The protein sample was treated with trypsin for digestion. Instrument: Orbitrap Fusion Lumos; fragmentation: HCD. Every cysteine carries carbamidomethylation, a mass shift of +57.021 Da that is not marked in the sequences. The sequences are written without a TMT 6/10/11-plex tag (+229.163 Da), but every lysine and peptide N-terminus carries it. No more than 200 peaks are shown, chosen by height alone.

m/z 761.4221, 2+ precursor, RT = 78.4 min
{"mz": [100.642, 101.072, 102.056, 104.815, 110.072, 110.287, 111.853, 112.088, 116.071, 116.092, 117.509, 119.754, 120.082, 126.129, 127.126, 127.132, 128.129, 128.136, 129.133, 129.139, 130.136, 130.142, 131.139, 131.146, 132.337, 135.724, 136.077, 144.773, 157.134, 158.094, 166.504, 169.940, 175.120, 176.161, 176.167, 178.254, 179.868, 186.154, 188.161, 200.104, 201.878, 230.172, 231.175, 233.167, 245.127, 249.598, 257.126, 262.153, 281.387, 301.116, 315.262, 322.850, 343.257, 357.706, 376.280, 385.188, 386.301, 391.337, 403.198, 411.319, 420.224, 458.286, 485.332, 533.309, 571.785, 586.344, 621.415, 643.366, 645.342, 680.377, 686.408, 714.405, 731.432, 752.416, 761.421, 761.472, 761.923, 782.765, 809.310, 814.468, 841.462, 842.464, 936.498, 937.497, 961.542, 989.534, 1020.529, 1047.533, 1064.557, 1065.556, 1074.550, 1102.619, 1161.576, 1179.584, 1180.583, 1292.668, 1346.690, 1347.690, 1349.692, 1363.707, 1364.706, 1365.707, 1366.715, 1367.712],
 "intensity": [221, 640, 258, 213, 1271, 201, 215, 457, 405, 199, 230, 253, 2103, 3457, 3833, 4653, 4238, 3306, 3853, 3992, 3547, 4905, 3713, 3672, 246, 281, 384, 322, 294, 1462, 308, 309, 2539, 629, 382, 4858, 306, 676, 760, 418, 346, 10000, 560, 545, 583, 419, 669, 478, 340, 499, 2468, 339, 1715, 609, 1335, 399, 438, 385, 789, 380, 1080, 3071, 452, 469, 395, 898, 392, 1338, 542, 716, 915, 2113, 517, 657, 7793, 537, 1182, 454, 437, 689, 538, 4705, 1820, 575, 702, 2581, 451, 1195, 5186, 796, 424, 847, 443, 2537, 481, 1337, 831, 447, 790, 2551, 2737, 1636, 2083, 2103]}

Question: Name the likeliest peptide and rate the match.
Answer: IDQGAQFIGTSR, probability 99%

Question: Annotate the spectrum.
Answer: immonium Q 101.072, immonium R-NH3 112.088, immonium F 120.082, tag reporter 126.129, tag reporter 127.126, tag reporter 127.132, tag reporter 128.129, tag reporter 128.136, tag reporter 129.133, tag reporter 129.139, tag reporter 130.136, tag reporter 130.142, tag reporter 131.139, tag reporter 131.146, y1-NH3 158.094, y1 175.120, AQ internal 200.104, intact tag 230.172, intact tag+i 231.175, y2-NH3 245.127, QGA internal 257.126, y2 262.153, DQG internal 301.116, a1 315.262, b1 343.257, QGAQ internal 385.188, y4-NH3 403.198, y4 420.224, b2 458.286, y5 533.309, b3 586.344, b4 643.366, y6 680.377, a5 686.408, b5 714.405, prec-H2O(2+) 752.416, prec(2+) 761.421, prec(2+)+i 761.923, a6 814.468, b6 842.464, y9 936.498, y9+i 937.497, a7 961.542, b7 989.534, y10-NH3 1047.533, y10 1064.557, y10+i 1065.556, b8 1102.619, y11-H2O 1161.576, y11 1179.584, y11+i 1180.583

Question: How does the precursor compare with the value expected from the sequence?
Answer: m/z calculated: 761.4148. Resulting error: +9.6 ppm.

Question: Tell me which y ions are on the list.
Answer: y1, y2, y4, y5, y6, y9, y10 and y11.

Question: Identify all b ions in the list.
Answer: b1, b2, b3, b4, b5, b6, b7 and b8.

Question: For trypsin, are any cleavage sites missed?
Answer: None were missed.